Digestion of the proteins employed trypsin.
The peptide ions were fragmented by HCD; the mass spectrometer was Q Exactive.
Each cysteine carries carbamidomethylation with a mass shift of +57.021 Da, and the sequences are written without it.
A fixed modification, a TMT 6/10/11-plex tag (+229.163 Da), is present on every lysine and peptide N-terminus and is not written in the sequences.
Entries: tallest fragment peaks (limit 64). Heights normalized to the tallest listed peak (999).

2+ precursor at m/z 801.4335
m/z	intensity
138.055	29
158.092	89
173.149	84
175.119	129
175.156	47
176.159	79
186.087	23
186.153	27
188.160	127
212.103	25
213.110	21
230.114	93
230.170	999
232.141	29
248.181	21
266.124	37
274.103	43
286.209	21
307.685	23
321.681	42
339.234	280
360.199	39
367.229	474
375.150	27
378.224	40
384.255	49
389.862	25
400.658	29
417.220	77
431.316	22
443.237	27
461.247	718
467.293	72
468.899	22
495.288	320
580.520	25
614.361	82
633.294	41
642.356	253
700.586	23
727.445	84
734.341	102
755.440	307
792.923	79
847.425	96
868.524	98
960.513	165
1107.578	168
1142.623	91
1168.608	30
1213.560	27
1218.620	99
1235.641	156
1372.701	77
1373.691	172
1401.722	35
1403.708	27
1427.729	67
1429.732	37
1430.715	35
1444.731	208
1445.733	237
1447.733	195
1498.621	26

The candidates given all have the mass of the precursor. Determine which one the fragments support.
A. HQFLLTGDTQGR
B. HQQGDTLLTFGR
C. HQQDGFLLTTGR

Which one? A, HQFLLTGDTQGR.

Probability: 99%
Interpreted peaks:
230.170 tag ion
461.247 y4
367.229 b1
495.288 b2
755.440 b4
339.234 a1
642.356 b3
1107.578 y10
960.513 y9
1235.641 y11
175.119 y1
734.341 y7
1218.620 y11-NH3
868.524 b5
847.425 y8
230.114 int. TQ
158.092 y1-NH3
727.445 a4
614.361 a3
792.923 precursor-NH3²⁺
467.293 a2
274.103 int. TGD
633.294 y6
360.199 y3
232.141 y2
443.237 y4-H2O
375.150 int. TGDT
212.103 int. TQ-H2O
186.087 int. QG